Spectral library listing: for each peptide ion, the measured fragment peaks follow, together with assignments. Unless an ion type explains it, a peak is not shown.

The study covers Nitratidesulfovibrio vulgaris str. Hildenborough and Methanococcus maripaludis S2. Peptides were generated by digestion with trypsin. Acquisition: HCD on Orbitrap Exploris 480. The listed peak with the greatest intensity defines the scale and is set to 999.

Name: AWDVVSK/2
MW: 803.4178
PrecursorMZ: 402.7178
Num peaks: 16
129.1026 453 y1-H2O
130.0866 314 y1-NH3
147.1133 508 y1
159.0928 116 W immonium
216.1342 72 y2-H2O
230.1295 438 a2
234.1457 442 y2
258.1244 234 b2
314.1725 89 int DVV
333.2144 260 y3
358.6857 204 y6-NH3²⁺
367.2018 32 y6²⁺
373.1507 60 b3
432.2833 176 y4
547.3102 999 y5
733.3931 289 y6
Reliability: 99%

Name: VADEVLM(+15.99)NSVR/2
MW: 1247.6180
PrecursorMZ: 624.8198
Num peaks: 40
104.0532 52 M immonium
143.1181 406 a2
171.1132 357 b2
175.1195 117 y1
185.1656 56 int VL-CO
187.0724 69 int AD
201.1234 38 int EV-CO
213.1602 52 int VL
217.0825 55 int DE-CO
229.1202 41 int EV
245.0775 257 int DE
274.1883 47 y2
286.1402 264 b3
316.1142 167 int ADE
344.1474 154 int DEV
361.2215 70 y3
368.1974 55 y6²⁺
387.1884 111 a4
397.1706 54 b4-H2O
415.1831 376 b4
417.7296 38 y7²⁺
475.2644 219 y4
486.2567 83 a5
514.2534 80 b5
558.3016 153 y5-CH4SO
622.2994 478 y5
671.3852 488 y6-CH4SO
718.3599 46 y6-NH3
735.3839 999 y6
770.4543 215 y7-CH4SO
834.4529 435 y7
899.4962 131 y8-CH4SO
945.4885 37 y8-H2O
963.4955 225 y8
1014.5253 387 y9-CH4SO
1060.5164 39 y9-H2O
1061.4976 33 y9-NH3
1078.5237 579 y9
1085.5599 132 y10-CH4SO
1149.5599 249 y10
Reliability: 99%